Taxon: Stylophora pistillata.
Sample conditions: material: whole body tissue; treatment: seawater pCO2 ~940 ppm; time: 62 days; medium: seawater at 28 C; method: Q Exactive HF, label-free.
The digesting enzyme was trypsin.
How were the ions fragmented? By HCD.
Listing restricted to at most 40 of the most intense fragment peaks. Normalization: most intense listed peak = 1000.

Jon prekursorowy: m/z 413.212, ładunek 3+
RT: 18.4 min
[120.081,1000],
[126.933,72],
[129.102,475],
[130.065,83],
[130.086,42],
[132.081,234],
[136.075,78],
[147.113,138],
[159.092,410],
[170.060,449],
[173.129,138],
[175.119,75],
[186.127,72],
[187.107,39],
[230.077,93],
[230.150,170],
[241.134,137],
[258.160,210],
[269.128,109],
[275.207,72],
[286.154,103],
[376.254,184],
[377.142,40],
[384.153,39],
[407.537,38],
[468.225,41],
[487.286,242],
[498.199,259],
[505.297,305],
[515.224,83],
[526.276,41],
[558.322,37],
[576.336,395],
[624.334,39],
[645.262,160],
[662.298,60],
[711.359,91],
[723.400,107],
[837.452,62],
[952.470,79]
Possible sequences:
1. WVDNFAETKK (confidence 0.99)
Modifications: none | Formula: C57H84N14O17 | Monoisotopic mass: 1236.6139 Da | Explained intensity: 75% | Taxon: Stylophora pistillata | Neutral mass: 1236.614 Da | Residues the ladder does not order: none
Annotation: imm. F = 120.081, y1-18 = 129.102, y1-17 = 130.086, y1 = 147.113, imm. W = 159.092, int(DN) = 230.077, int(TK) = 230.150, a2 = 258.160, y2 = 275.207, b2 = 286.154, y3 = 376.254, int(DNF) = 377.142, precursor-17^3+ = 407.537, y8-17^2+ = 468.225, y4-18 = 487.286, b4-17 = 498.199, y4 = 505.297, b4 = 515.224, y9^2+ = 526.276, y5-18 = 558.322, y5 = 576.336, b5-17 = 645.262, b5 = 662.298, y6 = 723.400, y7 = 837.452, y8 = 952.470